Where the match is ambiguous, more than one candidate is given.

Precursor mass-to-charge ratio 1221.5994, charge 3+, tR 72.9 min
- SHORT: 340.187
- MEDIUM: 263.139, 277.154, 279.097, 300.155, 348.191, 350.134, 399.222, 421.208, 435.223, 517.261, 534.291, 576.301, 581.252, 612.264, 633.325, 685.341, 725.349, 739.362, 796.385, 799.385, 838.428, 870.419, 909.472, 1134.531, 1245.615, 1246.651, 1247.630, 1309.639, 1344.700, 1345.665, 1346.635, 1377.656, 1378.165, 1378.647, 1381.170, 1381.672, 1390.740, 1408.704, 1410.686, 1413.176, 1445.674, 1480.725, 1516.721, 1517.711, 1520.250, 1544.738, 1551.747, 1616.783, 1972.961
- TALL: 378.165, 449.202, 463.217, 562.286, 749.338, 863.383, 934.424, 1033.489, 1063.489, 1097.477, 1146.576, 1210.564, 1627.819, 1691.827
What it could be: {"VYDAIYIAPLESYKTEDPDAVVIYANPAQMM(ox)R": 0.55, "VYDAIYIAPLESYKTEDPDAVVIYANPAQM(ox)MR": 0.45}
The site of the modification is ambiguous.
Measured neutral mass: 3661.776 Da
Ion assignments, assuming the first:
581.252  y4
749.338  y6 +PA
863.383  y7 +N
934.424  y8 +A
1097.477  y9 +Y
1210.564  y10 +I
1309.639  y11 +V
1408.704  y12 +V
1691.827  y15 +PDA
1377.656  y24++
1413.176  y25++ +A
263.139  b2 +VY
378.165  b3 +D
449.202  b4 +A
562.286  b5 +I
725.349  b6 +Y
838.428  b7 +I
909.472  b8 +A
685.341  y6-CH4SO
799.385  y7-CH4SO
870.419  y8-CH4SO
1033.489  y9-CH4SO
1146.576  y10-CH4SO
1344.700  y12-CH4SO
1627.819  y15-CH4SO
1345.665  y24-CH4SO++
1381.170  y25-CH4SO++
1480.725  b13-H2O
421.208  a4
534.291  a5
300.155  DAI internal
340.187  PLE internal
348.191  AIY internal
350.134  YDA internal
463.217  YDAI internal
1378.165  y24++ isotope
1381.672  y25-CH4SO++ isotope

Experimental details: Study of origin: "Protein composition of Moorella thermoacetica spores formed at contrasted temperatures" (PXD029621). The material is from Moorella thermoacetica ATCC 39073. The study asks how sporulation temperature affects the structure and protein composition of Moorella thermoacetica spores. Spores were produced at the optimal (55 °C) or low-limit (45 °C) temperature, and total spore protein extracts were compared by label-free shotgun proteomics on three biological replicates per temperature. Conditions of this sample: strain: ATCC 39073; material: spores; treatment: sporulation at 55 °C; medium: meat liver agar; extract: total spore protein extract. The protein sample was treated with trypsin for digestion. Mass spectrometer Exactive Plus, fragmentation HCD.